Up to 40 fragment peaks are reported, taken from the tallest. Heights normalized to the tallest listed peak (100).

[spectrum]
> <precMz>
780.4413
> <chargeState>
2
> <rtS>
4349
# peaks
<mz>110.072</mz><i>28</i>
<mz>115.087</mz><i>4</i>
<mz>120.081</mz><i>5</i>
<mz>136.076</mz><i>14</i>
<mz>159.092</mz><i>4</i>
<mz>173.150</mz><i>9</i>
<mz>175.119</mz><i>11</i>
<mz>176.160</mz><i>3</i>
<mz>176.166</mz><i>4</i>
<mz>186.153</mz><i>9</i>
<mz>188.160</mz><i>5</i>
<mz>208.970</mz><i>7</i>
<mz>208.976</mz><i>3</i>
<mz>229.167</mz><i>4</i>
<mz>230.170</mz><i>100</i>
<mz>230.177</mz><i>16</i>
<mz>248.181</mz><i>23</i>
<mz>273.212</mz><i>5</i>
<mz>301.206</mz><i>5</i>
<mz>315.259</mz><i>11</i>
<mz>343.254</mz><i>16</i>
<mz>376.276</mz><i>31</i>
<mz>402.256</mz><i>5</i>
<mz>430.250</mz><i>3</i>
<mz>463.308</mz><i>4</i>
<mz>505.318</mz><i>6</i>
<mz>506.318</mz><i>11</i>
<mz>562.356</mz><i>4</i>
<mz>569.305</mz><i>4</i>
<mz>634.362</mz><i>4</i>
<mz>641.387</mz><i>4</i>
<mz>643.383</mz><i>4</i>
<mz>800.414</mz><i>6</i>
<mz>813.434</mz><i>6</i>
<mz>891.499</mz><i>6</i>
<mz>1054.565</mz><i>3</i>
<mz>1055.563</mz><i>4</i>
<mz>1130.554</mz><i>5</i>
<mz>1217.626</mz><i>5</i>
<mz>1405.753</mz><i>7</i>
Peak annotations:
m/z 376.276: y1 +K[+229.1629]
m/z 505.318: y2 +E
m/z 634.362: y3 +E
m/z 891.499: y6 +GSL
m/z 1054.565: y7 +Y
m/z 1217.626: y8 +Y
m/z 343.254: b1 +[+229.1629]-I
m/z 506.318: b2 +Y
m/z 813.434: b5 +YGS
m/z 1055.563: b7 +LE
m/z 315.259: a1
m/z 641.387: a3
m/z 136.076: imm(Y)
m/z 230.170: tag ion
Best candidate: [+229.1629]-IYYGSLEEK[+229.1629]
Probability correct: 99%
Modifications: a TMT 6/10/11-plex tag on the N-terminus and a TMT 6/10/11-plex tag on K9
Formula: C67[13C]8H116N12[15N]2O21
Theoretical neutral mass: 1558.8649 Da
Matched intensity: 54%
Taxon: Homo sapiens
Neutral mass: 1558.868 Da
Residues whose order the peaks leave open: G4-S5

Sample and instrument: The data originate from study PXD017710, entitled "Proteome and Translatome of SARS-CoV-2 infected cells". The sample derives from Homo sapiens. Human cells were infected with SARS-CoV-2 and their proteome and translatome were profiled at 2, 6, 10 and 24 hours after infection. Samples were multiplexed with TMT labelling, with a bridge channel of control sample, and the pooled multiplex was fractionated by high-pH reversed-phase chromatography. Conditions of this sample: run type: fraction series; material: cells; fraction: 4. The proteins had been digested by trypsin. Peptides were fragmented with HCD and the spectra were recorded on Q Exactive HF.